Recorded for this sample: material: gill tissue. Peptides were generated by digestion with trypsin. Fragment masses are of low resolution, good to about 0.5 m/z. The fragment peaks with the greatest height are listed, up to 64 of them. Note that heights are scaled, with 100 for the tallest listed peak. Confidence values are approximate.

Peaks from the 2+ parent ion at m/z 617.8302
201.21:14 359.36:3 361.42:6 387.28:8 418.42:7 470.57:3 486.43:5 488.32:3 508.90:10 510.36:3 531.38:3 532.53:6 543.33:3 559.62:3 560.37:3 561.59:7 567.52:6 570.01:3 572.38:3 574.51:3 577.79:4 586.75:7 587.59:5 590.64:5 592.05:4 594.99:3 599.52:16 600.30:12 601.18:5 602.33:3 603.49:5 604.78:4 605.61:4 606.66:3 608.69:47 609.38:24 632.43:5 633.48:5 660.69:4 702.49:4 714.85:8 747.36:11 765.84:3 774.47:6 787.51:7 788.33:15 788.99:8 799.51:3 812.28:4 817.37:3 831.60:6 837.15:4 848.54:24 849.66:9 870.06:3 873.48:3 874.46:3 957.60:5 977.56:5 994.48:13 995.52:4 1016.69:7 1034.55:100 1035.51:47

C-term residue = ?
It is lysine (K).

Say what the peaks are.
361.42 = y3 | 418.42 = y4 | 531.38 = y5 | 632.43 = y6 | 747.36 = y7 | 848.54 = y8 | 977.56 = y9 | 1034.55 = y10 | 201.21 = b2 | 387.28 = b4 | 488.32 = b5 | 603.49 = b6 | 817.37 = b8 | 874.46 = b9 | 831.60 = y8-NH3 | 1016.69 = y10-H2O | 508.90 = y10-H2O^2+ | 799.51 = b8-H2O | 957.60 = b10-H2O | 359.36 = a4 | 608.69 = prec-H2O^2+ | 849.66 = y8 iso1 | 1035.51 = y10 iso1

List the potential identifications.
#1 TVGETDTLGTIK, 99%

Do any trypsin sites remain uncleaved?
No, none.

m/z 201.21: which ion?
m/z 201.21: b2, the first 2 residues (TV), charge 1+.

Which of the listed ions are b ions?
b2, b4, b5, b6, b8 and b9.

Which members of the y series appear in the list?
y3, y4, y5, y6, y7, y8, y9 and y10.